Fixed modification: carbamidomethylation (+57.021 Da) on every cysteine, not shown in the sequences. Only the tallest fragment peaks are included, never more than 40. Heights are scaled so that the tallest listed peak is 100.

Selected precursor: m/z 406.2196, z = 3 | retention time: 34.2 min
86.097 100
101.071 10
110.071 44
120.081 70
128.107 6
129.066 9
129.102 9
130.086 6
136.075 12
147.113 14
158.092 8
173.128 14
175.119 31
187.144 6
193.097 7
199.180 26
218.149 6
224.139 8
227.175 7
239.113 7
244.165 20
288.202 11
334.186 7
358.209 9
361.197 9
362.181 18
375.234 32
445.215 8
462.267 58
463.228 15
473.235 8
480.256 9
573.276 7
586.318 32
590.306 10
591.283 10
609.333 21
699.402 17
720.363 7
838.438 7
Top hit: QIHTQFSSLR (confidence 0.99)
Formula: C53H85N17O16
Error: +0.8 ppm
Matched intensity: 69%
Cleavages seen: 7 of 9
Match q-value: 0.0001
From protein: 4-hydroxyphenylpyruvate dioxygenase (hpda, A0A671TRB6)
Residues: 217-226
Neutral mass: 1215.637 Da
Stretches of unproven order: Q1-H3
Ions assigned:
86.097 100 immonium L/I
101.071 10 a1
110.071 44 immonium H
120.081 70 immonium F
128.107 6 unknown
129.066 9 unknown
129.102 9 unknown
130.086 6 unknown
136.075 12 unknown
147.113 14 unknown
158.092 8 y1-NH3
173.128 14 unknown
175.119 31 y1
187.144 6 unknown
193.097 7 unknown
199.180 26 unknown
218.149 6 unknown
224.139 8 b2-H2O
227.175 7 unknown
239.113 7 internal HT
244.165 20 unknown
288.202 11 y2
334.186 7 unknown
358.209 9 y3-NH3
361.197 9 b3-H2O
362.181 18 b3-NH3
375.234 32 y3
445.215 8 unknown
462.267 58 y4
463.228 15 b4-NH3
473.235 8 unknown
480.256 9 b4
573.276 7 unknown
586.318 32 unknown
590.306 10 b5-H2O
591.283 10 b5-NH3
609.333 21 y5
699.402 17 unknown
720.363 7 y6-NH3
838.438 7 y7

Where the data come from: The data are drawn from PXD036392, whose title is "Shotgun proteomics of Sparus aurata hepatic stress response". Sample organism: Sparus aurata. Digestion of the proteins employed trypsin. Spectra from Q Exactive.